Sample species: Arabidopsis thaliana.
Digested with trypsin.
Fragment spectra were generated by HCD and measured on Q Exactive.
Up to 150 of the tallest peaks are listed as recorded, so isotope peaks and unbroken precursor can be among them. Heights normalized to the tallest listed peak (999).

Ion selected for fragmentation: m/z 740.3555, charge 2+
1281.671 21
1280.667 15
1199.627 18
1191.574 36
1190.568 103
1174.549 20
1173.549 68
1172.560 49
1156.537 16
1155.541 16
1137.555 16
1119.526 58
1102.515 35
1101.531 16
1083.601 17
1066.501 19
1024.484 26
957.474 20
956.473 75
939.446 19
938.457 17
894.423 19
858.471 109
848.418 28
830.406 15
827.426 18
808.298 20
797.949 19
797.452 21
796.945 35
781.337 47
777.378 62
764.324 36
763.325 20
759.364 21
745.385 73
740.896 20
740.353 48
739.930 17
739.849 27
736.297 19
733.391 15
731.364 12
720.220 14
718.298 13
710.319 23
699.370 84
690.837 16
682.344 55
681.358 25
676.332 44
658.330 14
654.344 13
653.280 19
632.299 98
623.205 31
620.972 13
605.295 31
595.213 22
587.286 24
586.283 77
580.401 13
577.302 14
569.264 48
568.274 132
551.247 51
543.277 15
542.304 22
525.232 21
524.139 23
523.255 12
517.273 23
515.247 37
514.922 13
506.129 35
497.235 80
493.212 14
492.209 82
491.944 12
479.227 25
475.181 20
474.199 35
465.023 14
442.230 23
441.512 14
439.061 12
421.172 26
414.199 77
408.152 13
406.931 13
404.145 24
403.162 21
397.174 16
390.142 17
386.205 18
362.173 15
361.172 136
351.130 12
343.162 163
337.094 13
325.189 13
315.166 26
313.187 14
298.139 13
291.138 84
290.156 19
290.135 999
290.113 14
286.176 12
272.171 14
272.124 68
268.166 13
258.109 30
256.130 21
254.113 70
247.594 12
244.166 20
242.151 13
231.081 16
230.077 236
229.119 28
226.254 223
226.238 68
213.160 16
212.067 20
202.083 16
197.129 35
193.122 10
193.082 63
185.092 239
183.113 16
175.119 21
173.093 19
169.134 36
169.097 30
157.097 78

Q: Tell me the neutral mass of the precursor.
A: The value is 1478.696 Da, the product of (m/z − 1.00728) and 2.

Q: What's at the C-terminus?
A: Serine [S].

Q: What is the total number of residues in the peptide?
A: Residue count: 14.

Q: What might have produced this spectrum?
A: DNLATAIQEYAPSS 0.99

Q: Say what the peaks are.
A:
  157.10 internal-PS-CO
  169.10 internal-AP
  173.09 internal-AT
  185.09 internal-PS
  193.08 y(2)
  202.08 a(2)
  212.07 b(2)-H2O
  230.08 b(2)
  231.08 b(2) M+1
  242.15 internal-IQ
  256.13 internal-APS
  258.11 internal-QE
  268.17 internal-LAT-H2O
  272.12 y(3)-H2O
  286.18 internal-LAT
  290.14 y(3)
  291.14 y(3) M+1
  313.19 internal-AIQ
  315.17 a(3)
  343.16 b(3)
  361.17 y(4)
  362.17 y(4) M+1
  386.21 a(4)
  397.17 b(4)-NH3
  403.16 internal-QEY-H2O
  414.20 b(4)
  421.17 internal-QEY
  442.23 internal-AIQE
  492.21 internal-QEYA
  493.21 internal-QEYA M+1
  497.24 b(5)-H2O
  515.25 b(5)
  568.27 b(6)-H2O
  586.28 b(6)
  587.29 b(6) M+1
  653.28 y(6)
  681.36 b(7)-H2O
  682.34 b(7)-NH3
  699.37 b(7)
  740.35 parent 2+
  763.33 y(7)-H2O
  781.34 y(7)
  827.43 b(8)
  894.42 y(8)
  938.46 b(9)-H2O
  939.45 b(9)-NH3
  956.47 b(9)
  957.47 b(9) M+1
  1066.50 y(10)
  1101.53 b(10)-H2O
  1102.52 b(10)-NH3
  1119.53 b(10)
  1172.56 b(11)-H2O
  1173.55 b(11)-NH3
  1174.55 b(11)-NH3 M+1
  1190.57 b(11)
  1191.57 b(11) M+1